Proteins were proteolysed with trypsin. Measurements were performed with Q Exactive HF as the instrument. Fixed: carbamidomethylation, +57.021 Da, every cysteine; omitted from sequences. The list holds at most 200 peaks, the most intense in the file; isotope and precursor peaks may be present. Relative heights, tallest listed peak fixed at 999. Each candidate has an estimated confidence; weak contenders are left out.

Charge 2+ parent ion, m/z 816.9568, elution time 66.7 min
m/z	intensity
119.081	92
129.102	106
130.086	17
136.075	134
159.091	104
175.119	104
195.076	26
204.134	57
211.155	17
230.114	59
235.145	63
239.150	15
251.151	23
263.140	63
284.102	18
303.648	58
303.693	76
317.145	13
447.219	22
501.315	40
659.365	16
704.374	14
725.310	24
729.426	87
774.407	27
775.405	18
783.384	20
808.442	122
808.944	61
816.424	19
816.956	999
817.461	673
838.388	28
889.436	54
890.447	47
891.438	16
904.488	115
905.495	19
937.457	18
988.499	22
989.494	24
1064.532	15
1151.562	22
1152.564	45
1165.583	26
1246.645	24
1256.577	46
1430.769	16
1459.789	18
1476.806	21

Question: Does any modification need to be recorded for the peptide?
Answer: Nope.

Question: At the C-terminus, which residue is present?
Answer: Arginine (R).

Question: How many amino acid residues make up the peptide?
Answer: The peptide is 14 residues long.

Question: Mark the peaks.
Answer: y1+ at 175.12, y4+ at 501.32, y6+ at 729.43, y9+ at 1064.53, y10+ at 1165.58, y13+ at 1476.81, b8+ at 904.49, b11+ at 1246.65, y13-NH3+ at 1459.79, b2-NH3+ at 239.15, precursor-NH3++ at 808.44, precursor++ at 816.96, imm Y at 136.08, precursor-NH3++ 13C at 808.94, precursor++ 13C at 817.46, b8+ 13C at 905.50

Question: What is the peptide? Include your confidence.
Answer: RVVLTGYDVENIVR, probability 99%
Another precursor seems to contribute: TQSAWNSDSEKPFDDHLQNGAVLYDNEGK (4+), giving y2+ at 204.13, b2+ at 230.11, b3+ at 317.15, y4+ at 447.22, y6+ at 725.31, y8+ at 937.46